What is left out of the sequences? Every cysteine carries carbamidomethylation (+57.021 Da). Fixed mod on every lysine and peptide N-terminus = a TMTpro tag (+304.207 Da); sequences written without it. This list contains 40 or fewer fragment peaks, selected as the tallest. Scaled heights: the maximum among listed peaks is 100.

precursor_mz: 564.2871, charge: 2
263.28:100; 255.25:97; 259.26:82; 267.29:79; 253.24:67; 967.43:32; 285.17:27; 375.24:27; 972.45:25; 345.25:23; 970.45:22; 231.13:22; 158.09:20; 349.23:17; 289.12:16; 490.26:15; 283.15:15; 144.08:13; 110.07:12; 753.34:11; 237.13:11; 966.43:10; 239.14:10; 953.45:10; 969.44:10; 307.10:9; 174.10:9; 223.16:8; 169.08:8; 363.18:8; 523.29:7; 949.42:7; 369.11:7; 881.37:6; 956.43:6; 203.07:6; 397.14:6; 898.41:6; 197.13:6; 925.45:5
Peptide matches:
- SMDDTVR 55%
Peak annotations: 375.24 y3; 158.09 y1-NH3; 490.26 y4; 753.34 b4; 953.45 b6; 523.29 b2

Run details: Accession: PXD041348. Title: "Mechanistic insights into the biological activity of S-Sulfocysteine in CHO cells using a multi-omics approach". The sample analysed here came from Cricetulus griseus. Recorded for this sample: run type: fraction series; strain: CHO-K1 GS; material: cells; extract: tryptic peptides, high pH reversed-phase fraction; fraction: fraction 1. For digestion, trypsin was used. Mass spectrometer used: timsTOF Pro.